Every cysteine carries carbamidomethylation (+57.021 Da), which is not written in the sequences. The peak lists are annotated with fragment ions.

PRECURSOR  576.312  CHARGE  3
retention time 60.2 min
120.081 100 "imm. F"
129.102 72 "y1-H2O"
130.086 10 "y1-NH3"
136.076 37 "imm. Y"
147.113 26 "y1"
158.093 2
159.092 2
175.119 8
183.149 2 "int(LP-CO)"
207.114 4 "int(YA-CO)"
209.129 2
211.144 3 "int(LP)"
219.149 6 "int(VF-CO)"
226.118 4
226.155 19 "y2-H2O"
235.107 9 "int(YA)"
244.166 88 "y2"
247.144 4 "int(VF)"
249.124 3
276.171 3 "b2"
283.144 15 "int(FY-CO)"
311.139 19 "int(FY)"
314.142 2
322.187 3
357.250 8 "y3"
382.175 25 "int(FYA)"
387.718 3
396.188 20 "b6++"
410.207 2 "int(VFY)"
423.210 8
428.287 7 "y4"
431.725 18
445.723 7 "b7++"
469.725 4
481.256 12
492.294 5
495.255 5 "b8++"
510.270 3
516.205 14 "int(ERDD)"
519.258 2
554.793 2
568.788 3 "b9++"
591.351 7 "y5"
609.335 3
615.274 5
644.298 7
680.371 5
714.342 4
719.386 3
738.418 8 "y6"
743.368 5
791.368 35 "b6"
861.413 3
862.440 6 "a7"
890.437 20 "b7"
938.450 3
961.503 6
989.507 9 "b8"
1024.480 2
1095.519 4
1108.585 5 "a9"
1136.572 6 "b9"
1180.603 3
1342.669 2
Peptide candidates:
1. FKERDDVVFYALPK	confident, 99%
Formula: C82H123N19O22 | Bond coverage: 9 of 13 | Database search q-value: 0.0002 | Measured neutral mass: 1725.914 Da | Stretches of unproven order: F1-K2, E3-D6

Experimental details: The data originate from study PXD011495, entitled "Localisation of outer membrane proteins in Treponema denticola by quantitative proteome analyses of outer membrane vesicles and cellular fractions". Species of origin: Treponema denticola ATCC 35405. Conditions of this sample: strain: ATCC 35405. The proteins were cleaved with trypsin. Recorded on Q Exactive.